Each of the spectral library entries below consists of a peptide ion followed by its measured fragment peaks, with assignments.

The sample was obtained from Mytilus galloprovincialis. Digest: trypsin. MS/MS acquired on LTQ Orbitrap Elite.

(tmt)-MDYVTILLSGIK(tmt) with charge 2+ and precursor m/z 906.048
mz 230.172 intensity 86 <whole tag>
mz 251.249 intensity 71
mz 253.256 intensity 100
mz 255.250 intensity 75
mz 255.263 intensity 48
mz 257.257 intensity 71
mz 259.264 intensity 49
mz 259.276 intensity 48
mz 261.270 intensity 78
mz 476.239 intensity 50 <b2>
mz 525.923 intensity 18
mz 546.383 intensity 18 <y3>
mz 611.314 intensity 20 <a3>
mz 633.418 intensity 24 <y4>
mz 639.306 intensity 28 <b3>
mz 676.794 intensity 19
mz 720.365 intensity 23 <b4-H2O>
mz 738.373 intensity 39 <b4>
mz 761.527 intensity 19
mz 788.328 intensity 24
mz 801.198 intensity 22
mz 821.407 intensity 26 <b5-H2O>
mz 839.420 intensity 39 <b5>
mz 857.094 intensity 17
mz 877.306 intensity 17
mz 895.933 intensity 19
mz 934.326 intensity 18
mz 952.503 intensity 30 <b6>
mz 979.892 intensity 21
mz 991.961 intensity 20
mz 1065.586 intensity 37 <b7>
mz 1094.570 intensity 24
mz 1173.684 intensity 22
mz 1192.511 intensity 20
mz 1335.829 intensity 24
mz 1371.470 intensity 22
mz 1422.478 intensity 22
mz 1528.565 intensity 22
mz 1533.393 intensity 29
mz 1538.557 intensity 25
Match probability: 0.99

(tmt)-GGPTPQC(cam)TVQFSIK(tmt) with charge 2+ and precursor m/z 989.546
mz 186.153 intensity 8
mz 188.160 intensity 6
mz 226.119 intensity 18
mz 230.170 intensity 72 <whole tag>
mz 253.241 intensity 89
mz 253.254 intensity 89
mz 255.248 intensity 100
mz 255.260 intensity 79
mz 257.255 intensity 57
mz 257.267 intensity 53
mz 259.261 intensity 60
mz 261.268 intensity 59
mz 287.192 intensity 11 <b1>
mz 316.218 intensity 10 <a2>
mz 344.213 intensity 27 <b2>
mz 376.276 intensity 28 <y1>
mz 386.149 intensity 11 <internal PQC(cam)>
mz 441.266 intensity 9 <b3>
mz 487.197 intensity 8 <internal TPQC(cam)>
mz 489.358 intensity 15 <y2>
mz 498.287 intensity 12
mz 514.318 intensity 41 <a4>
mz 524.301 intensity 6 <b4-H2O>
mz 542.313 intensity 54 <b4>
mz 576.391 intensity 18 <y3>
mz 586.265 intensity 6 <internal PQC(cam)TV>
mz 714.319 intensity 5 <internal PQC(cam)TVQ>
mz 723.459 intensity 20 <y4>
mz 739.430 intensity 7 <a6>
mz 767.424 intensity 13 <b6>
mz 851.518 intensity 19 <y5>
mz 899.456 intensity 5 <a7>
mz 927.452 intensity 9 <b7>
mz 950.579 intensity 8 <y6>
mz 1000.501 intensity 5 <a8>
mz 1028.500 intensity 18 <b8>
mz 1127.561 intensity 9 <b9>
mz 1255.615 intensity 10
mz 1436.781 intensity 10 <y10>
mz 1823.948 intensity 5
Match probability: 0.99